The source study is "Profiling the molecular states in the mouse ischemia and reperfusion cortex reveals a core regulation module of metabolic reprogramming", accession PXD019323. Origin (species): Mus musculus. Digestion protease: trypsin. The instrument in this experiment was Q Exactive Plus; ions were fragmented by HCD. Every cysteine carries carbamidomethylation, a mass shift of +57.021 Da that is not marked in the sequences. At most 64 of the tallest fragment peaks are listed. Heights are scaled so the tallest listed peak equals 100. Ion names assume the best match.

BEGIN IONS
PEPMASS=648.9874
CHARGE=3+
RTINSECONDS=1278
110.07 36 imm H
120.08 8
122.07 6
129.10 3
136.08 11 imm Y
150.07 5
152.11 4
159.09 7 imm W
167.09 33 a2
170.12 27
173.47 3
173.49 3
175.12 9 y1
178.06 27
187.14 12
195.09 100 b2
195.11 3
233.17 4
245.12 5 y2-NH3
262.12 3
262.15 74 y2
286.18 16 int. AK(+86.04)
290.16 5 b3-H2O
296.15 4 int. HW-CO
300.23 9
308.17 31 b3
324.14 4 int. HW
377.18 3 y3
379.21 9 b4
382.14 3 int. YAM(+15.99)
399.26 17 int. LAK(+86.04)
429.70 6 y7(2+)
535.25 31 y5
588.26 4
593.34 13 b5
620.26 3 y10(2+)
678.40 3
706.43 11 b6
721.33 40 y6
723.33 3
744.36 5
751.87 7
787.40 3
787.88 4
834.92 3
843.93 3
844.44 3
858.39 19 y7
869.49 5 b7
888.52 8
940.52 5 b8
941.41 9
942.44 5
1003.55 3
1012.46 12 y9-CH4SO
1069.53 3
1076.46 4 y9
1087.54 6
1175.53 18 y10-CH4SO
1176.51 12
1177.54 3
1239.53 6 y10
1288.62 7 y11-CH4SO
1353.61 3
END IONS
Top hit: GHLAK(+86.04)IYAM(+15.99)HWGTDSR (confidence 90%)
Molecular formula: C86H129N25O25S | Theoretical neutral mass: 1943.9312 Da | Matched intensity: 72% | Measured neutral mass: 1943.940 Da | Order taken from the database: G1-H2, G12-T13